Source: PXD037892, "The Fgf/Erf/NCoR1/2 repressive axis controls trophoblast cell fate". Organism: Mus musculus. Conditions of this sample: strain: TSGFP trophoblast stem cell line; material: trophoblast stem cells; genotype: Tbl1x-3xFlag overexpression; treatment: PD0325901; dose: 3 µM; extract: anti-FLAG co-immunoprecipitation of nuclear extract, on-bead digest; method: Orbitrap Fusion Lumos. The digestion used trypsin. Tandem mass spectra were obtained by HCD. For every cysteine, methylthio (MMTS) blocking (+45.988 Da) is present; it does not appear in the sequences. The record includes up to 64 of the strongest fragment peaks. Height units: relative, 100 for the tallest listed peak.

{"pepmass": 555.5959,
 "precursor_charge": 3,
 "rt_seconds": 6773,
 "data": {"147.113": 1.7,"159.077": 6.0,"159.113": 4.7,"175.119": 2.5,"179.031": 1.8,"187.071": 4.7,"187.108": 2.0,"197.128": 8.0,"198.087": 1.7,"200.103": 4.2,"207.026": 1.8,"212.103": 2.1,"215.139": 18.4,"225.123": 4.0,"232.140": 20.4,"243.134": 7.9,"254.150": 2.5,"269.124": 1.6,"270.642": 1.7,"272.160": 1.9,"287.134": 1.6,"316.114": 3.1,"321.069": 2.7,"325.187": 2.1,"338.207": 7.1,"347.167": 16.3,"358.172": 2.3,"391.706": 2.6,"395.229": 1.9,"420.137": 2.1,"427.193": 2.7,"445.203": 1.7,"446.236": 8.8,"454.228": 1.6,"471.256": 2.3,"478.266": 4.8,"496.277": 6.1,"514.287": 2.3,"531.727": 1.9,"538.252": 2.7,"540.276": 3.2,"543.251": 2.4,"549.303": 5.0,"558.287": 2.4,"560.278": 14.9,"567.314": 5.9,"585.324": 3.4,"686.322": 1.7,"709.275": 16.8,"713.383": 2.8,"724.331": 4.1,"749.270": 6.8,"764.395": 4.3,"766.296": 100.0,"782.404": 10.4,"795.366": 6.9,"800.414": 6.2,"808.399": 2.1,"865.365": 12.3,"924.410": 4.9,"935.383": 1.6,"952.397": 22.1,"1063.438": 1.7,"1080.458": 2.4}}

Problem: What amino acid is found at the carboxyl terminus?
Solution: Arginine [R].

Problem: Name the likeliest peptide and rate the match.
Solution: EILGTAQSVGCNVDGR
Reliability: confident
Alternative assignments: none

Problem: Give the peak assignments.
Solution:
175.119,y1
232.140,y2
347.167,y3
446.236,y4
560.278,y5
709.275,y6
766.296,y7
865.365,y8
952.397,y9
1080.458,y10
243.134,b2
514.287,b5
585.324,b6
713.383,b7
800.414,b8
543.251,y5-NH3
749.270,y7-NH3
1063.438,y10-NH3
531.727,y10-H2O++
225.123,b2-H2O
338.207,b3-H2O
395.229,b4-H2O
496.277,b5-H2O
567.314,b6-H2O
782.404,b8-H2O
215.139,a2
159.077,int. GT
159.113,int. SV-CO
179.031,int. GC-CO
187.108,int. SV
200.103,int. AQ
207.026,int. GC
254.150,int. LGT-H2O
269.124,int. AQS-H2O
272.160,int. LGT
287.134,int. AQS
321.069,int. GCN
358.172,int. GTAQ
420.137,int. VGCN